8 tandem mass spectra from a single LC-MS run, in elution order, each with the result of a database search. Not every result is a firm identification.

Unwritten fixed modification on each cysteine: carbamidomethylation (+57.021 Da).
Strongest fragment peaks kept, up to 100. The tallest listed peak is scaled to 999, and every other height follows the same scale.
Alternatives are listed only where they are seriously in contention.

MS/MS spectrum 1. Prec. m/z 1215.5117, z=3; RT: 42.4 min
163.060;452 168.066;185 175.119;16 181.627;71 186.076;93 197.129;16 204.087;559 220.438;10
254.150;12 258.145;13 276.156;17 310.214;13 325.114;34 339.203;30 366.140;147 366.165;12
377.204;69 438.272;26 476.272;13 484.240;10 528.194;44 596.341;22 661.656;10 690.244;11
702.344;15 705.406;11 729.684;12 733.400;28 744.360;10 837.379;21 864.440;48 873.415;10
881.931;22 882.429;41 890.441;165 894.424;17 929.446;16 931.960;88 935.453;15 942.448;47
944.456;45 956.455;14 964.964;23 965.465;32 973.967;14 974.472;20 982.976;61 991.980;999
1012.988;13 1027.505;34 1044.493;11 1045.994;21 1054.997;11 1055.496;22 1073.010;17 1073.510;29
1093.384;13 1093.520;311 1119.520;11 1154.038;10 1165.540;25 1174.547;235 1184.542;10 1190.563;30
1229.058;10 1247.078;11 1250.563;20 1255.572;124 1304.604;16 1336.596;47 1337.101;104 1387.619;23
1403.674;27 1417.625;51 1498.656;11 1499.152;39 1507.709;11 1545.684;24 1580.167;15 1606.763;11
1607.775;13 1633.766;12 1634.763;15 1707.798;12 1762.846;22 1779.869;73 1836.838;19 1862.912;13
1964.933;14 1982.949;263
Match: VPLQSAHMYYN(HexNAc2Hex9)VTEK
Confidence: 0.90
Other contenders: -
Calculated monoisotopic mass: 3643.5003 Da
Mass error: +3.6 ppm
Precursor neutral mass: 3643.513 Da
Identified fragments:
168.066 ox HexNAc-2H2O
186.076 ox HexNAc-H2O
197.129 b2
204.087 ox HexNAc
258.145 y2-18
276.156 y2
310.214 b3
339.203 int PLQ
366.140 ox HexHexNAc
377.204 y3
438.272 b4
476.272 y4
528.194 ox Hex2HexNAc
596.341 b6
661.656 Y1^3
702.344 b12^2
705.406 a7
733.400 b7
744.360 b13-17^2
837.379 Y4^3
864.440 b8
890.441 Y0^2
991.980 Y1^2
1027.505 b9
1093.520 Y2^2
1174.547 Y3^2
1184.542 y9
1190.563 b10
1255.572 y10
1304.604 b11
1336.596 Y5^2
1337.101 Y5^2+i
1403.674 b12
1633.766 b14
1634.763 b14+i
1779.869 Y0
1982.949 Y1

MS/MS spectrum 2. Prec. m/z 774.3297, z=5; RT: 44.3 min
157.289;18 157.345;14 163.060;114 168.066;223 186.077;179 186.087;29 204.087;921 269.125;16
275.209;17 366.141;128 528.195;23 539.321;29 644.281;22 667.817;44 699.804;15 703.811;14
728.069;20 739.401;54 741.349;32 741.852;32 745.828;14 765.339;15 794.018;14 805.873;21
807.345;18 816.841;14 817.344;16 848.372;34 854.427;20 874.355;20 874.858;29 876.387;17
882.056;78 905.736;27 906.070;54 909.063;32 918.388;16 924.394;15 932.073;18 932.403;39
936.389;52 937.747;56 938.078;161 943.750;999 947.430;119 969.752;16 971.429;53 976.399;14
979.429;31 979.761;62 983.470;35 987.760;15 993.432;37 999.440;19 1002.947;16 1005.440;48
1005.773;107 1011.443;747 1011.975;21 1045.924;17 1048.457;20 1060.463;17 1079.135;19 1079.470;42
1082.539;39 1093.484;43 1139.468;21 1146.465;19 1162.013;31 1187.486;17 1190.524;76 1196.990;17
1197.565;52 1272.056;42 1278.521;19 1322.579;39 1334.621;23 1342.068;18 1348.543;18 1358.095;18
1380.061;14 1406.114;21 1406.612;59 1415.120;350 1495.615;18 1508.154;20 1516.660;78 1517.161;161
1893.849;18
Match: NATYGHYEPGEEFHDVEDAETYKK plus an N-glycan near 1038 Da; its composition is open
Confidence: 0.90
Other contenders: -
Precursor neutral mass: 3866.612 Da
Identified fragments:
168.066 ox HexNAc-2H2O
186.077 ox HexNAc-H2O
186.087 b2
204.087 ox HexNAc
269.125 b3-18
275.209 y2
366.141 ox HexHexNAc
528.195 ox Hex2HexNAc
539.321 y4
644.281 b6
667.817 y11^2
739.401 y6
741.349 y12^2
741.852 y12^2+i
794.018 y20^3
805.873 y13^2
807.345 b7
816.841 b14^2
817.344 b14^2+i
848.372 y21^3
854.427 y7
874.355 b15^2
874.858 b15^2+i
882.056 y22^3
905.736 y23^3
906.070 y23^3+i
936.389 b8
943.750 Y0^3
947.430 y16^2
983.470 y8
1002.947 y17-18^2
1011.443 Y1^3
1045.924 b18^2
1079.135 Y2^3
1079.470 Y2^3+i
1082.539 y9
1093.484 y18^2
1162.013 y19^2
1187.486 b21-18^2
1190.524 y20^2
1197.565 y10
1272.056 y21^2
1322.579 y22^2
1334.621 y11
1342.068 b23^2
1348.543 b12
1358.095 y23^2
1415.120 Y0^2
1495.615 b13
1516.660 Y1^2
1517.161 Y1^2+i
1893.849 y16

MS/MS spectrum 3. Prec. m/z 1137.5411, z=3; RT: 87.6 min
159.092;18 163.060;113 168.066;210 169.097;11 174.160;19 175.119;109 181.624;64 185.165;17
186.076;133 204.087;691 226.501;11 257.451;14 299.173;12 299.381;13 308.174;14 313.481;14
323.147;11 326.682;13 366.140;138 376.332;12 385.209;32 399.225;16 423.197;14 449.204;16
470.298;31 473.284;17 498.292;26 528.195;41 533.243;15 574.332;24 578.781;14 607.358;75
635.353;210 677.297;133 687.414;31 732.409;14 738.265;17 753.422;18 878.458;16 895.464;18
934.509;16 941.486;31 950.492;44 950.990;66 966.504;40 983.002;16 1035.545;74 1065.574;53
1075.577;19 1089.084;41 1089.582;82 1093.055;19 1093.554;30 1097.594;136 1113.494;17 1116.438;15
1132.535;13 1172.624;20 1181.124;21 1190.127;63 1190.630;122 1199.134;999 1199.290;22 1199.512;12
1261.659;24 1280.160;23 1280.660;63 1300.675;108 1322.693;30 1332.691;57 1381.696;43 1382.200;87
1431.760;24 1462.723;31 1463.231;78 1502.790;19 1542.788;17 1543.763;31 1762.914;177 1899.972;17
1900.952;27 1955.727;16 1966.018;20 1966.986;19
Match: LVDGIHPYAVAWAN(HexNAc2Hex5)LTNAIR
Confidence: 0.90
Other contenders: -
Calculated monoisotopic mass: 3409.5923 Da
Mass error: +2.7 ppm
Taxon: Cricetulus griseus
Precursor neutral mass: 3409.601 Da
Identified fragments:
159.092 W immonium
168.066 ox HexNAc-2H2O
175.119 y1
185.165 a2
186.076 ox HexNAc-H2O
204.087 ox HexNAc
299.173 int ANL
308.174 int GIH
366.140 ox HexHexNAc
385.209 b4
423.197 int DGIH
470.298 a5
473.284 y4
498.292 b5
528.195 ox Hex2HexNAc
574.332 y5
607.358 a6
635.353 b6
687.414 y6
732.409 b7
895.464 b8
966.504 b9
983.002 y18-17^2
1065.574 b10
1097.594 Y0^2
1199.134 Y1^2
1300.675 Y2^2
1322.693 b12
1381.696 Y3^2
1382.200 Y3^2+i
1462.723 Y4^2
1463.231 Y4^2+i
1543.763 Y5^2

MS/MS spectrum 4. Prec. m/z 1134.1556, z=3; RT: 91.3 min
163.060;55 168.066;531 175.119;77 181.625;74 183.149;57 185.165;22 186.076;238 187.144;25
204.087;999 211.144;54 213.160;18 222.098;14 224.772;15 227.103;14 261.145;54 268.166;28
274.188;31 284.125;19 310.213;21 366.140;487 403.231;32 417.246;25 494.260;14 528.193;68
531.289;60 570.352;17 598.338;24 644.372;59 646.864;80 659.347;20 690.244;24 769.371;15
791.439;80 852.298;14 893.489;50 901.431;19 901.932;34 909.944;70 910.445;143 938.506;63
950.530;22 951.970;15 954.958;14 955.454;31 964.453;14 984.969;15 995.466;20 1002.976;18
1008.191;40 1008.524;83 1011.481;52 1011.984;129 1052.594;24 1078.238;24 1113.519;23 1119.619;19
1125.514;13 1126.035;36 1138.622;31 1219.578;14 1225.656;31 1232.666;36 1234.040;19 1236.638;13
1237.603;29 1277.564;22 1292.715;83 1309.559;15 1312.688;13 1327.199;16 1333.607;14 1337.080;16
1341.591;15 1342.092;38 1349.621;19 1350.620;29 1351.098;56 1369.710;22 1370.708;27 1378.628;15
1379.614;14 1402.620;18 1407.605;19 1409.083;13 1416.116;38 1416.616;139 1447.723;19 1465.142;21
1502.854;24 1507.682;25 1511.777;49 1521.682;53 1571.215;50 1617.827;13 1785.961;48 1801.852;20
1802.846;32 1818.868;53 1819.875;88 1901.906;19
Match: FGMN(HexNAc3Hex6)GSSSLFFLQEVR
Confidence: 0.90
Other contenders: -
Calculated monoisotopic mass: 3399.4321 Da
Mass error: +3.8 ppm
Precursor neutral mass: 3399.445 Da
Identified fragments:
168.066 ox HexNAc-2H2O
175.119 y1
186.076 ox HexNAc-H2O
204.087 ox HexNAc
274.188 y2
366.140 ox HexHexNAc
403.231 y3
528.193 ox Hex2HexNAc
531.289 y4
644.372 y5
791.439 y6
909.944 Y0^2
910.445 Y0^2+i
938.506 y7
1011.481 Y1^2
1138.622 y9
1225.656 y10
1312.688 y11
1369.710 y12
1370.708 y12+i
1818.868 Y0
1819.875 Y0+i

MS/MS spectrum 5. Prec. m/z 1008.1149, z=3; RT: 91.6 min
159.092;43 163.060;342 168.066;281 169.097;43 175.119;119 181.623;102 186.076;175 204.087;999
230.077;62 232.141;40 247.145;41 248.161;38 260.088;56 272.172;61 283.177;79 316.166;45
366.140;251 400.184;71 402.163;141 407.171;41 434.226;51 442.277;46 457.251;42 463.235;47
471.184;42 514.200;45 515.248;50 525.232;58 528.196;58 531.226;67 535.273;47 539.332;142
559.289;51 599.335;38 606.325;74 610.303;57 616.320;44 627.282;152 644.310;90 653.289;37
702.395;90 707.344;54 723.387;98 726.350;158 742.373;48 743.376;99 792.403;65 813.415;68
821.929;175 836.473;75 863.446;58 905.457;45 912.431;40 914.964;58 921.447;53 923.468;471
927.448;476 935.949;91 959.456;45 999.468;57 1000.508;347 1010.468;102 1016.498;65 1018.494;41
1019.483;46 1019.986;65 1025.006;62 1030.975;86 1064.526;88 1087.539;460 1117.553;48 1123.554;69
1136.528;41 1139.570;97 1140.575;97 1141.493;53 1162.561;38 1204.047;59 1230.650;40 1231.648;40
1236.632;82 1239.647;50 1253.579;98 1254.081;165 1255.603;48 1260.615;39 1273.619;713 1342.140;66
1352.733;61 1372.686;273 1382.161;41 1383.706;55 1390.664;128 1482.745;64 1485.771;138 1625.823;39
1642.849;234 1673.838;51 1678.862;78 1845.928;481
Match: APFFFLLSN(HexNAc2Hex6)ATDATK via the M+1 peak
Confidence: 0.90
Other contenders: -
Calculated monoisotopic mass: 3020.3159 Da
Precursor neutral mass: 3021.323 Da (M+1 peak)
Identified fragments:
168.066 ox HexNAc-2H2O
169.097 b2
186.076 ox HexNAc-H2O
204.087 ox HexNAc
248.161 y2
316.166 b3
366.140 ox HexHexNAc
402.163 int NATD
434.226 y4
463.235 b4
528.196 ox Hex2HexNAc
535.273 y5
610.303 b5
723.387 b6
821.929 Y0^2
836.473 b7
923.468 Y1^2
1025.006 Y2^2
1642.849 Y0
1845.928 Y1

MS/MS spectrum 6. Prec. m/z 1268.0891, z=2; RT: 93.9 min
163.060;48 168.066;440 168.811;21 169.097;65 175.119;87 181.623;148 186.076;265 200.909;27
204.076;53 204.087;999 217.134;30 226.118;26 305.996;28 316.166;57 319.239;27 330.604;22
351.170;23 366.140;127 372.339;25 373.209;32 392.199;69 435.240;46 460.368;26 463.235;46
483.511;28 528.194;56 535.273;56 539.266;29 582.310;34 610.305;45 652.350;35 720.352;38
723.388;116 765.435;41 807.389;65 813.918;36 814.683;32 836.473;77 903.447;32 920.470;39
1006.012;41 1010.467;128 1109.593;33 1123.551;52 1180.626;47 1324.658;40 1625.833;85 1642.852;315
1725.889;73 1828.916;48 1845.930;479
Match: APFFFLLSN(HexNAc2Hex3)ATDATK
Confidence: 0.90
Other contenders: -
Calculated monoisotopic mass: 2534.1575 Da
Mass error: +2.4 ppm
Precursor neutral mass: 2534.164 Da
Identified fragments:
168.066 ox HexNAc-2H2O
169.097 b2
186.076 ox HexNAc-H2O
204.087 ox HexNAc
316.166 b3
366.140 ox HexHexNAc
392.199 int PFF
435.240 a4
463.235 b4
528.194 ox Hex2HexNAc
535.273 y5
539.266 int PFFF
582.310 a5
610.305 b5
652.350 int PFFFL
720.352 y7
723.388 b6
765.435 int PFFFLL
807.389 y8
836.473 b7
903.447 y9-17
920.470 y9
1180.626 y11
1324.658 b12
1642.852 Y0
1845.930 Y1

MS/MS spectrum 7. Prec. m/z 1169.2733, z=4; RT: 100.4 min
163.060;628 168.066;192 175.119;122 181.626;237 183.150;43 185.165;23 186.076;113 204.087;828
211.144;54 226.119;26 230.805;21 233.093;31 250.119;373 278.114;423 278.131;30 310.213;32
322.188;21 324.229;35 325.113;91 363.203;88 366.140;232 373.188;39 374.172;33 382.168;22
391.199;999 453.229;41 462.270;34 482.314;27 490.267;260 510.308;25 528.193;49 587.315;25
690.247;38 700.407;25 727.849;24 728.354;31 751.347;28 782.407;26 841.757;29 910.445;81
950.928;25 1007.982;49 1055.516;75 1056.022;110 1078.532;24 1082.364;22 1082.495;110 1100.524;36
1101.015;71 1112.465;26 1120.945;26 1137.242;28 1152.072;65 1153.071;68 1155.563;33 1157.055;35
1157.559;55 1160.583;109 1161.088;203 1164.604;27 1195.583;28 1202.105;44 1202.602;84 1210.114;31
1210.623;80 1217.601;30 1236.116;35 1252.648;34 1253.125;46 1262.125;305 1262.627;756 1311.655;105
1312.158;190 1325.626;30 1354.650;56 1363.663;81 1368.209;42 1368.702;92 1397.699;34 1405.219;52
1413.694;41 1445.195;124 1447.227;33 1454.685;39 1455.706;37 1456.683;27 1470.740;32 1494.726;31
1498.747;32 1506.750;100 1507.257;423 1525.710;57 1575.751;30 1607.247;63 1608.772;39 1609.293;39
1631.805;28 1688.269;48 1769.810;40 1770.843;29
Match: NYIVPILWLN(HexNAc2Hex9)ETGTIGDEKAEMFR
Confidence: 0.90
Other contenders: -
Calculated monoisotopic mass: 4673.0498 Da
Mass error: +3.1 ppm
Precursor neutral mass: 4673.064 Da
Identified fragments:
168.066 ox HexNAc-2H2O
175.119 y1
183.150 int PI-28
186.076 ox HexNAc-H2O
204.087 ox HexNAc
211.144 int PI
250.119 a2
278.114 b2
310.213 int IVP
322.188 y2
324.229 int PIL
363.203 a3
366.140 ox HexHexNAc
373.188 b3-18
374.172 b3-17
391.199 b3
453.229 y3
462.270 a4
490.267 b4
510.308 int PILW
528.193 ox Hex2HexNAc
587.315 b5
700.407 b6
727.849 y13^2
728.354 y13^2+i
910.445 y7
1055.516 y18^2
1056.022 y18^2+i
1082.495 y9
1152.072 y20-17^2
1160.583 y20^2
1161.088 y20^2+i
1195.583 y10
1210.114 y21^2
1210.623 y21^2+i
1236.116 b22-17^2
1405.219 Y0^2
1454.685 y13
1506.750 Y1^2

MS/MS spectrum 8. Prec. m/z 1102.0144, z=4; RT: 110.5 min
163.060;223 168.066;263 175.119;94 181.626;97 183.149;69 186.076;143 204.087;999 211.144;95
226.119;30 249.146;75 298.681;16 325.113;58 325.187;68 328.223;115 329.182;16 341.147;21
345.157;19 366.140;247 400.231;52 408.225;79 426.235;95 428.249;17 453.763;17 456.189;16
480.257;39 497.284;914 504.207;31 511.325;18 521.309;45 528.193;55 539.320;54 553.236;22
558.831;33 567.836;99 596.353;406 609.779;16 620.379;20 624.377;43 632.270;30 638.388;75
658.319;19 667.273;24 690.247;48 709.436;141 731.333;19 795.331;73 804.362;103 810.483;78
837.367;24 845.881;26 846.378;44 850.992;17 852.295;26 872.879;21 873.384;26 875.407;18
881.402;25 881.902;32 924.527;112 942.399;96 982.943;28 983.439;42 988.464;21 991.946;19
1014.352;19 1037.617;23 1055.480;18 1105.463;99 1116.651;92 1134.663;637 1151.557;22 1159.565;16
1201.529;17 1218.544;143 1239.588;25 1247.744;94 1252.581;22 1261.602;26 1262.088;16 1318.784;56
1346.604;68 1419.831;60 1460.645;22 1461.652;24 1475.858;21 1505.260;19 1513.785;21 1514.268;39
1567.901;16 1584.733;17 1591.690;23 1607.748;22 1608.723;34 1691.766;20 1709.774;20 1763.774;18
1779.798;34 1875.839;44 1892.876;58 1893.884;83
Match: unassigned
Precursor neutral mass: 4404.028 Da

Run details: The sample material stems from Cricetulus griseus. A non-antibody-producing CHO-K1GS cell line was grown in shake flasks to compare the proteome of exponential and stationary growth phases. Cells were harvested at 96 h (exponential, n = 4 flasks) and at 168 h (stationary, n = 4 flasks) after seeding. Recorded for this sample: strain: CHO-K1GS (non-antibody producing); material: cell pellet; medium: CD FortiCHO with 4 mM L-glutamine; treatment: cycloheximide before harvest; dose: 100 µg/ml for 5 min; time: 96 h (exponential phase). Enzyme: trypsin. Spectra were acquired by HCD fragmentation; the instrument was Orbitrap Eclipse.